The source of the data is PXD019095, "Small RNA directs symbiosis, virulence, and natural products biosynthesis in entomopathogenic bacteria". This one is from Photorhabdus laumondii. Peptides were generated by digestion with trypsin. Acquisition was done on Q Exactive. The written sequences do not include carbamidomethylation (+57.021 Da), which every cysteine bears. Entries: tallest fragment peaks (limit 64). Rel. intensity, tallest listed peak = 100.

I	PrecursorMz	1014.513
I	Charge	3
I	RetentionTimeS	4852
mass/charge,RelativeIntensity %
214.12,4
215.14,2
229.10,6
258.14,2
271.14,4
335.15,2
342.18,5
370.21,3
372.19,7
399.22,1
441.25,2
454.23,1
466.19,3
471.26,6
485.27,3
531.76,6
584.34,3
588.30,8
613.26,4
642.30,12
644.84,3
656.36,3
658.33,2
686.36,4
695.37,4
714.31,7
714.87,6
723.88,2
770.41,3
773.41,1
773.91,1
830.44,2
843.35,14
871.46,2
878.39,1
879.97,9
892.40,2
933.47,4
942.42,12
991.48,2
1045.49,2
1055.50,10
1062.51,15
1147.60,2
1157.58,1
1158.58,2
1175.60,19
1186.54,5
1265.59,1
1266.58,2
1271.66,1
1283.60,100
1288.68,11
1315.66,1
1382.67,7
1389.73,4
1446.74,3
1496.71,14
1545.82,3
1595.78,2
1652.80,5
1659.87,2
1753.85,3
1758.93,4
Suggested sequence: IAVDKENYEIITGVNVPMLVETFMCR
Assignment confidence: 99%
Molecular formula: C134H217N33O41S3
Calculated monoisotopic mass: 3040.5072 Da
Explained intensity: 94%
Bond coverage: 20 of 25
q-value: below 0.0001
Measured neutral mass: 3040.517 Da
Peak identities:
y10: 1283.60
b10: 1175.60
b9: 1062.51
y12: 1496.71
y6: 843.35
y7: 942.42
y10^2: 642.30
b11: 1288.68
y8: 1055.50
b16^2: 879.97
b10^2: 588.30
y5: 714.31
internal-KEN: 372.19
y11: 1382.67
internal-PM: 229.10
b13-H2O^2: 714.87
b9^2: 531.76
y9: 1186.54
y14: 1652.80
internal-PML: 342.18
b8: 933.47
b16: 1758.93
y4: 613.26
b12^2: 695.37
internal-GVN: 271.14
internal-VN: 214.12
b12: 1389.73
b12-H2O^2: 686.36
b13: 1446.74
b11^2: 644.84
y15: 1753.85
y3: 466.19
internal-GVNV: 370.21
b6: 656.36
b7: 770.41
b14: 1545.82
b13^2: 723.88
internal-VPML: 441.25
b10-NH3: 1158.58
y10-NH3: 1266.58
b15: 1659.87
internal-KE: 258.14
y2: 335.15
y13: 1595.78
a10: 1147.60
internal-IT: 215.14
b9-NH3: 1045.49
b15^2: 830.44
b16-NH3^2: 871.46
b10-H2O: 1157.58
b14^2 13C: 773.91
y10-H2O: 1265.59
b14^2: 773.41
b4: 399.22
b11-NH3: 1271.66